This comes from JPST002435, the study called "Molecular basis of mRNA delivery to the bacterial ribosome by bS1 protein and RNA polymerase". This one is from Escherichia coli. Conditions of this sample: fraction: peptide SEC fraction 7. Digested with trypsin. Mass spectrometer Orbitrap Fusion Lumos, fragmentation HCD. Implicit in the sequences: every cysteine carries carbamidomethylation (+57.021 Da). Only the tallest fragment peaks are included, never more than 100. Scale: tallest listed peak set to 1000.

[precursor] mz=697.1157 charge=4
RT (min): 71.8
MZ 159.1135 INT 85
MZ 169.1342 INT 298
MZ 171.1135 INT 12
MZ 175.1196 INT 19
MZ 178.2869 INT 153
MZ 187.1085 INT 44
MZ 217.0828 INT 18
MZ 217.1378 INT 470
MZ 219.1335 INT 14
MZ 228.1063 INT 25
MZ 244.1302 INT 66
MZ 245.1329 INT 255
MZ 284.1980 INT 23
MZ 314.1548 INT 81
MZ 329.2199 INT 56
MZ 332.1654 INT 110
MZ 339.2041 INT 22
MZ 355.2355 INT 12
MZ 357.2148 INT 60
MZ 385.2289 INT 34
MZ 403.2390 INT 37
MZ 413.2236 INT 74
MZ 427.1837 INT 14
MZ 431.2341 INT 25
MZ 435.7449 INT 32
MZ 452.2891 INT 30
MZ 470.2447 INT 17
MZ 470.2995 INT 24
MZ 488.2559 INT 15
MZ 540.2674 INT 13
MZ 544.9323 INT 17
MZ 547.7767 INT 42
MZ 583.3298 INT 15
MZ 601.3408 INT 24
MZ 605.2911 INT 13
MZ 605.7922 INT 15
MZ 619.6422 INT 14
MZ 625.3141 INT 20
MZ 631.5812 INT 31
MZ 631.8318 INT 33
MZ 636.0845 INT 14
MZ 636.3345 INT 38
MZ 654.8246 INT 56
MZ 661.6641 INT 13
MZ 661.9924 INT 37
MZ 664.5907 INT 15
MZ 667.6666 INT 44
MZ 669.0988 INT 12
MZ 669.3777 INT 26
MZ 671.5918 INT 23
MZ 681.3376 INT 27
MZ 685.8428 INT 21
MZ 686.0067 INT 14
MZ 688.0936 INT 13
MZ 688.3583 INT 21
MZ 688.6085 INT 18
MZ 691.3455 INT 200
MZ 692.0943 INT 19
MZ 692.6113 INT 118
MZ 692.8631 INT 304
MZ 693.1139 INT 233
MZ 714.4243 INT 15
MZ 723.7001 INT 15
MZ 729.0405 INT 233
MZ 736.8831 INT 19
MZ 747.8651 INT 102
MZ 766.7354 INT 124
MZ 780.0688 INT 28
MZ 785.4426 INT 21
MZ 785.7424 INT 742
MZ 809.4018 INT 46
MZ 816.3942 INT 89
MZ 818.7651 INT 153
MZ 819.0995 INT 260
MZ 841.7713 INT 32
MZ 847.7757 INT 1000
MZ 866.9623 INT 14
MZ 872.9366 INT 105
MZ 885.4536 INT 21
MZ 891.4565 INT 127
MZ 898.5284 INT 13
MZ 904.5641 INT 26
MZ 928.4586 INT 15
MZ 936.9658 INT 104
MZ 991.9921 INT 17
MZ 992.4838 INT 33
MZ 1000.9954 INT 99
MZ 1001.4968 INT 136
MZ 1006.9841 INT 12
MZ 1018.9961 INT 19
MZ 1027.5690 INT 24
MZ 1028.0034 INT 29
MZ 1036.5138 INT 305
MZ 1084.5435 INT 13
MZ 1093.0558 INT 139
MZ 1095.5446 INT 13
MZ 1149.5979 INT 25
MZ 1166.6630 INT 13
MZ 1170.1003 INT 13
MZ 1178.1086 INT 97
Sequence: LMSVGLIAQQLHWVDREPFTGTMR (confident)
Chemical formula: C124H197N35O34S2; Explained intensity: 82%; Cleavages seen: 17 of 23; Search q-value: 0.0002; Protein match: tRNA-specific 2-thiouridylase MnmA (mnmA, Q8X735); Residues: 282-305; Precursor neutral mass: 2784.434 Da
Interpreted peaks: 847.7757 is y22(3+) | 785.7424 is y20(3+) | 217.1378 is a2 | 1036.5138 is y17(2+) | 692.8631 is precursor-NH3(4+) | 819.0995 is y21(3+) 13C | 245.1329 is b2 | 693.1139 is precursor-NH3(4+) 13C | 729.0405 is y18(3+) | 691.3455 is y17(3+) | 818.7651 is y21(3+) | 1093.0558 is y18(2+) | 1001.4968 is y16(2+) 13C | 891.4565 is y23(3+) | 766.7354 is y19(3+) | 692.6113 is precursor-H2O(4+) | 332.1654 is b3 | 872.9366 is y14(2+) | 936.9658 is y15(2+) | 747.8651 is y12(2+) | 1000.9954 is y16(2+) | 1178.1086 is y20(2+) | 816.3942 is y13(2+) | 159.1135 is int. SV-CO | 314.1548 is b3-H2O | 413.2236 is b4-H2O | 244.1302 is int. SVG | 357.2148 is int. SVGL | 654.8246 is y11(2+) | 809.4018 is y7 | 187.1085 is int. SV | 667.6666 is y16(3+) | 547.7767 is y9(2+) | 636.3345 is y22(4+) 13C | 403.2390 is a4 | 992.4838 is y16-NH3(2+) | 1028.0034 is y17-NH3(2+) | 1149.5979 is y19(2+) | 431.2341 is b4 | 601.3408 is b6 | 284.1980 is int. GLI | 175.1196 is y1 | 991.9921 is y16-H2O(2+) | 470.2447 is b5-H2O | 928.4586 is y15-NH3(2+) | 583.3298 is b6-H2O | 605.7922 is y10(2+) 13C | 488.2559 is b5 | 714.4243 is b7 | 636.0845 is y22(4+) | 605.2911 is y10(2+) | 1084.5435 is y18-NH3(2+) | 171.1135 is int. GL | 355.2355 is int. GLIA